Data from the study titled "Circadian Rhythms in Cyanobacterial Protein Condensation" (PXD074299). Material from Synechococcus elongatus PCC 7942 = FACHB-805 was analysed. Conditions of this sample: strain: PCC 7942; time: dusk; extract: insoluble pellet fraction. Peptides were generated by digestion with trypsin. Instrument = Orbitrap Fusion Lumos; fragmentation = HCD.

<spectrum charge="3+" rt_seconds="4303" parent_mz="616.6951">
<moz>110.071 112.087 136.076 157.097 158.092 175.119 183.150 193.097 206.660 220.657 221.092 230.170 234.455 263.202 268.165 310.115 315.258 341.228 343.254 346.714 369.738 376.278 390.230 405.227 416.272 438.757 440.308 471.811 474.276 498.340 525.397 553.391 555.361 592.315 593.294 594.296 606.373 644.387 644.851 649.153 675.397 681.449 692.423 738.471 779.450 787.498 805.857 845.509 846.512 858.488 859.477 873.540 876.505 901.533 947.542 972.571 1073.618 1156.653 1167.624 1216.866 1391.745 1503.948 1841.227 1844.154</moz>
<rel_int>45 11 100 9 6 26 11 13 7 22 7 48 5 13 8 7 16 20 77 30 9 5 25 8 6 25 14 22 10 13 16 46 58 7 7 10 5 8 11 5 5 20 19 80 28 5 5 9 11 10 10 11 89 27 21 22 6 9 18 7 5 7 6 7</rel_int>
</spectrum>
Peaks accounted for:
* 175.119 = y_1+ +R
* 498.340 = y_4+ +PLI
* 555.361 = y_5+ +G
* 692.423 = y_6+ +H
* 346.714 = y_6++
* 779.450 = y_7+ +S
* 390.230 = y_7++
* 876.505 = y_8+ +P
* 438.757 = y_8++
* 947.542 = y_9+ +A
* 474.276 = y_9++
* 1167.624 = y_11+ +GY
* 343.254 = b_1+ +[+229.1629]-L
* 440.308 = b_2+ +P
* 553.391 = b_3+ +I
* 681.449 = b_4+ +Q
* 738.471 = b_5+ +G
* 901.533 = b_6+ +Y
* 972.571 = b_7+ +A
* 1156.653 = b_9+ +PS
* 158.092 = y_1-NH3+
* 675.397 = y_6-NH3+
* 858.488 = y_8-H2O+
* 859.477 = y_8-NH3+
* 1391.745 = y_13-NH3+
* 315.258 = a_1+
* 525.397 = a_3+
* 873.540 = a_6+
* 193.097 = int GY-CO
* 221.092 = int GY
* 268.165 = int GPL
* 405.227 = int HGPL
* 110.071 = Imm-H
* 112.087 = Imm-R-NH3
* 136.076 = Imm-Y
* 230.170 = cleaved tag
Best hit: [+229.1629]-LPIQGYAPSHGPLIR - firm, 99%
Elemental formula: C83[13C]4H139N22[15N]O21; Calculated monoisotopic mass: 1847.0620 Da; Precursor error: +0.8 ppm; Intensity explained: 80%; Bond coverage: 12 of 14; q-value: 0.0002; Precursor neutral mass: 1847.063 Da; Order not shown by the fragments: P12-I14